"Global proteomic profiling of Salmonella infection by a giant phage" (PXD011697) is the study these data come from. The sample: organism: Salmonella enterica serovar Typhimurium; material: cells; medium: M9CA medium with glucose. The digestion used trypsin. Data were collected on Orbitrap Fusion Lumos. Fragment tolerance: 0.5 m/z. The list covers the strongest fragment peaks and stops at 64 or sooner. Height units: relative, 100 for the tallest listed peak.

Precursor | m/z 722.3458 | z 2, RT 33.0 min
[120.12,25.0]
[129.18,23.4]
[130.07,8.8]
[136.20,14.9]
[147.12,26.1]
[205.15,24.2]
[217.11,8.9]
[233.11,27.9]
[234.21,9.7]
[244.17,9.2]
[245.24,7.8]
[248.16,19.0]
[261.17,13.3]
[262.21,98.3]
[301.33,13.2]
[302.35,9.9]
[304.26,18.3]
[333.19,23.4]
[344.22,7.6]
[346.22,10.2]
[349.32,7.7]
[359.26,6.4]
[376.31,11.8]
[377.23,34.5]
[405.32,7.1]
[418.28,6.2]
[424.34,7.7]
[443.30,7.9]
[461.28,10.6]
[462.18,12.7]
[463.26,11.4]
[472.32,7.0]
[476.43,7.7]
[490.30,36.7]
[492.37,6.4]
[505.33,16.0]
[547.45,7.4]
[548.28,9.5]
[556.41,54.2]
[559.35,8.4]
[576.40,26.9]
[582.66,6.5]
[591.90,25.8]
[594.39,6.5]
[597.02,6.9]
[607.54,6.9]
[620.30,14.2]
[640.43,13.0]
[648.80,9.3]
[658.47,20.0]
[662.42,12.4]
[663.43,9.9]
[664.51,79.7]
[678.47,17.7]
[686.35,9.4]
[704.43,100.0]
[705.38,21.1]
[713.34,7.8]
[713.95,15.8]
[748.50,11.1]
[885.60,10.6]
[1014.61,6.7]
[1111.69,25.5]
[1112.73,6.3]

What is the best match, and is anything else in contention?
1) FNAPEHKDEGATK | confident

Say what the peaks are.
147.12: y1+ | 248.16: y2+ | 376.31: y4+ | 505.33: y5+ | 620.30: y6+ | 748.50: y7+ | 885.60: y8+ | 443.30: y8++ | 1014.61: y9+ | 1111.69: y10+ | 556.41: y10++ | 591.90: y11++ | 648.80: y12++ | 262.21: b2+ | 333.19: b3+ | 559.35: b5+ | 129.18: y1-H2O+ | 359.26: y4-NH3+ | 547.45: y10-H2O++ | 244.17: b2-H2O+ | 713.34: p-H2O++ | 1112.73: y10+ 13C

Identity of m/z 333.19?
m/z 333.19 is b3+: the first 3 residues (FNA), charge 1+.

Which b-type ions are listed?
b2, b3 and b5.